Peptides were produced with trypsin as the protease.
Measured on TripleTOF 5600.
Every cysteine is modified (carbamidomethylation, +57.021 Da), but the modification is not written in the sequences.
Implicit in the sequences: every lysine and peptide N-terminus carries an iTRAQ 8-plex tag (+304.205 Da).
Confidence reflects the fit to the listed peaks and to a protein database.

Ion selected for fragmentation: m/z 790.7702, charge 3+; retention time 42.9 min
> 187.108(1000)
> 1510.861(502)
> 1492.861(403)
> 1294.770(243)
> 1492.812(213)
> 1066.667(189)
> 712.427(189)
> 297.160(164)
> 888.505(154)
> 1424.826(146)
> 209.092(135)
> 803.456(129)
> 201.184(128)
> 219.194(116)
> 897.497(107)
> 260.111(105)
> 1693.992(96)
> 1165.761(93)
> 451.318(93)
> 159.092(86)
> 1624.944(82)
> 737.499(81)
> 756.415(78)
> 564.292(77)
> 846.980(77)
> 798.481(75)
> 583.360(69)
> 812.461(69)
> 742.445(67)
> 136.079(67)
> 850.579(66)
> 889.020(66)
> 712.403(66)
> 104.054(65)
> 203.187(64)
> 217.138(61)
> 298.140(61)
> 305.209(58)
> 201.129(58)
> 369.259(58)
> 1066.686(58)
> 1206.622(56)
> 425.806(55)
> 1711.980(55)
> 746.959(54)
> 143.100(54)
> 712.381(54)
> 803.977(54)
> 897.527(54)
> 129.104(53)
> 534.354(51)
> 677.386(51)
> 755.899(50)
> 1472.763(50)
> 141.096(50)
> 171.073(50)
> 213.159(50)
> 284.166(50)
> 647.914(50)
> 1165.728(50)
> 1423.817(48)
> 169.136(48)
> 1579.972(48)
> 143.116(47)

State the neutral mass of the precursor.
2369.289 Da. Working: subtract the proton mass 1.00728 from the m/z, then multiply by 3.

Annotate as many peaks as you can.
187.11 y2 | 737.50 b1 | 369.26 b1(2+) | 425.81 b2(2+) | 1066.67 b4 | 1165.73 b5 | 1294.77 b6 | 1423.82 b7 | 712.43 b7(2+) | 1510.86 b8 | 812.46 b9(2+) | 298.14 y3-17 | 1492.86 b8-18 | 803.46 b9-18(2+) | 803.98 b9-17(2+) | 846.98 b10-18(2+) | 897.50 b11-18(2+) | 104.05 imm(M) | 305.21 tag ion

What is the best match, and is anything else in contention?
#1 KLSEVEESISTLMQPA, 0.99